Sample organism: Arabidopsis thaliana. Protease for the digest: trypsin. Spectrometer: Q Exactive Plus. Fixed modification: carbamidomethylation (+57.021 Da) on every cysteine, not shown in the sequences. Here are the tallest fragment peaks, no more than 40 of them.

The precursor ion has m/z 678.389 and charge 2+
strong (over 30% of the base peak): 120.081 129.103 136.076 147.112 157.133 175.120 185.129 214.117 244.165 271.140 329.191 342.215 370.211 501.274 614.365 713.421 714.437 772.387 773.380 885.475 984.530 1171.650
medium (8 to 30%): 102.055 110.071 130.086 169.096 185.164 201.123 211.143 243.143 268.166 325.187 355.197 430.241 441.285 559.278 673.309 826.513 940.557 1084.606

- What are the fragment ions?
  175.120 y(1) +R
329.191 y(3) +PG
430.241 y(4) +T
501.274 y(5) +A
614.365 y(6) +I
713.421 y(7) +V
826.513 y(8) +L
940.557 y(9) +N
1084.606 y(11) +GS
1171.650 y(12) +S
185.129 b(2) +IA
157.133 a(2)
244.165 a(3)

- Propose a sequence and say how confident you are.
  IASGSNLVIATPGR
Confidence in the match: 0.99

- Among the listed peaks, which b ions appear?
  b2.